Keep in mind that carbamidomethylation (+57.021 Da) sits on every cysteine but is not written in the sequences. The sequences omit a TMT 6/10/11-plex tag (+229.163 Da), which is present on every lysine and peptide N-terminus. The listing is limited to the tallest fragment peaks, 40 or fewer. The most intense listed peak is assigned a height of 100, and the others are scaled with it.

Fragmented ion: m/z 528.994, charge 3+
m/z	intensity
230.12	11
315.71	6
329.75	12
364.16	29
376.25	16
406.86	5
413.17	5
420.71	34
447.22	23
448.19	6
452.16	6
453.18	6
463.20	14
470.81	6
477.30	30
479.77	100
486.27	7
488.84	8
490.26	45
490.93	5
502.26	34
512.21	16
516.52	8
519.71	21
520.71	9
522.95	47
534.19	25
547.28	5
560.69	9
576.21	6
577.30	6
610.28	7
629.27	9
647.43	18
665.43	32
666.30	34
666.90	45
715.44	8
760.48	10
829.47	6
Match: KAS(ph)LLSAK (confident, 99%)
Mods: phosphorylation on S3
Elemental formula: C60[13C]12H129N13[15N]3O20P
Calculated monoisotopic mass: 1583.9620 Da
Matched intensity: 36%
Measured neutral mass: 1583.960 Da
Fragment annotation: 329.75 = b2(2+) | 364.16 = b3-H3PO4(2+) | 376.25 = y1 | 413.17 = b3(2+) | 420.71 = b4-H3PO4(2+) | 447.22 = y2 | 448.19 = y2 isotope | 477.30 = b5-H3PO4(2+) | 490.93 = y7-H2O(2+) | 522.95 = precursor-H2O(3+) | 534.19 = y3 | 647.43 = y4 | 760.48 = y5 | 829.47 = y6-H3PO4

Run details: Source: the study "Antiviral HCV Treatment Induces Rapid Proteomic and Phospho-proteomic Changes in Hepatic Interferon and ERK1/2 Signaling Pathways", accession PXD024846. The sample material stems from Homo sapiens. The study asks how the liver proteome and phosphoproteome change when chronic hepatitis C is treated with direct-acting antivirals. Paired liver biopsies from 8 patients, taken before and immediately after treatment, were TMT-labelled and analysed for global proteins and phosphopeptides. Experimental condition: material: liver biopsy; clinical group: chronic hepatitis C virus infection; treatment: before and after direct-acting antiviral therapy mixed in TMT plex. The experiment used Orbitrap Fusion as its mass spectrometer. Low-resolution MS/MS; allow 0.5 m/z on fragment masses.